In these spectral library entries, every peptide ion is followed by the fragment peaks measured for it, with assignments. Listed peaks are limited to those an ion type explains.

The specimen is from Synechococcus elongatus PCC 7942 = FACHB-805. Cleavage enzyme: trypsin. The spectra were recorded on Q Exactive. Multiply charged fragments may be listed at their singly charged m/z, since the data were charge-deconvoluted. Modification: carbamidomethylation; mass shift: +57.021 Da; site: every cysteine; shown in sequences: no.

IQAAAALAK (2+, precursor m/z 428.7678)
- [129.102 37] [y1-H2O+]
- [130.086 16] [y1-NH3+]
- [147.113 28] [y1+]
- [201.123 9] [y2-NH3+]
- [214.119 34] [internal AAA]
- [218.150 35] [y2+]
- [225.124 25] [b2-NH3+]
- [242.150 40] [b2+]
- [256.166 8] [internal AAL]
- [285.155 46] [internal AAAA]
- [327.202 16] [internal AAAL]
- [331.232 17] [y3+]
- [402.271 18] [y4+]
- [473.309 17] [y5+]
- [508.291 8] [b6-H2O+]
- [526.294 7] [b6+]
- [544.342 27] [y6+]
- [615.383 100] [y7+]
- [726.414 34] [y8-NH3+]
- [743.441 21] [y8+]
Posterior probability: 99%

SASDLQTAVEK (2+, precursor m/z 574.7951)
- [129.102 73] [y1-H2O+]
- [130.086 8] [y1-NH3+]
- [131.081 100] [a2+]
- [147.113 16] [y1+]
- [159.076 73] [b2+]
- [175.071 3] [internal SD-CO]
- [201.123 5] [internal DL-CO]
- [203.066 6] [internal SD]
- [229.119 2] [internal DL]
- [242.150 5] [internal LQ]
- [246.108 5] [b3+]
- [258.145 7] [y2-H2O+]
- [276.155 11] [y2+]
- [361.136 8] [b4+]
- [375.223 7] [y3+]
- [446.263 7] [y4+]
- [456.214 3] [b5-H2O+]
- [547.310 26] [y5+]
- [675.365 29] [y6+]
- [788.450 12] [y7+]
- [903.475 8] [y8+]
- [990.509 47] [y9+]
Posterior probability: 99%

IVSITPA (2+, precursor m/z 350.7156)
- [185.165 28] [a2+]
- [187.108 100] [y2+]
- [213.160 18] [b2+]
- [282.181 24] [b3-H2O+]
- [284.161 12] [internal SIT-H2O]
- [288.155 4] [y3+]
- [300.192 13] [b3+]
- [302.171 17] [internal SIT]
- [383.229 8] [y4-H2O+]
- [395.266 4] [b4-H2O+]
Posterior probability: 90%

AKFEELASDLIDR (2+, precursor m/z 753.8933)
- [112.087 5] [immonium R-NH3]
- [120.081 100] [immonium F]
- [157.134 50] [internal LA-CO]
- [175.119 66] [y1+]
- [183.113 11] [b2-NH3+]
- [185.129 36] [internal LA]
- [199.181 15] [internal LI-CO]
- [200.140 55] [b2+]
- [227.176 16] [internal LI]
- [277.119 9] [internal FE]
- [290.146 11] [y2+]
- [329.197 7] [b3-H2O+]
- [347.206 22] [b3+]
- [403.234 8] [y3+]
- [406.162 10] [internal FEE]
- [476.255 7] [b4+]
- [516.317 16] [y4+]
- [605.292 7] [b5+]
- [718.373 26] [b6+]
- [789.414 37] [b7+]
- [902.492 29] [y8+]
- [1031.540 23] [y9+]
- [1160.581 32] [y10+]
- [1307.648 53] [y11+]
Posterior probability: 99%

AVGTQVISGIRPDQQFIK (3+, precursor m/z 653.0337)
- [120.081 14] [immonium F]
- [129.102 12] [y1-H2O+]
- [130.086 9] [y1-NH3+]
- [131.081 3] [internal GT-CO]
- [141.066 7] [internal GT-H2O]
- [143.118 100] [a2+]
- [147.113 16] [y1+]
- [159.076 4] [internal GT]
- [171.113 27] [b2+]
- [173.129 2] [internal IS-CO]
- [183.112 2] [internal IS-H2O]
- [185.165 4] [internal VI-CO]
- [200.139 4] [a3+]
- [201.123 4] [internal IS]
- [213.160 4] [internal VI]
- [228.135 8] [b3+]
- [230.113 2] [internal TQ]
- [260.196 9] [y2+]
- [269.124 15] [internal GTQ-H2O]
- [287.135 10] [internal GTQ]
- [311.172 3] [b4-H2O+]
- [329.182 4] [b4+]
- [386.203 7] [internal VGTQ]
- [407.268 3] [y3+]
- [663.384 4] [y5+]
- [875.458 4] [y7+]
- [1288.699 8] [y11+]
Posterior probability: 99%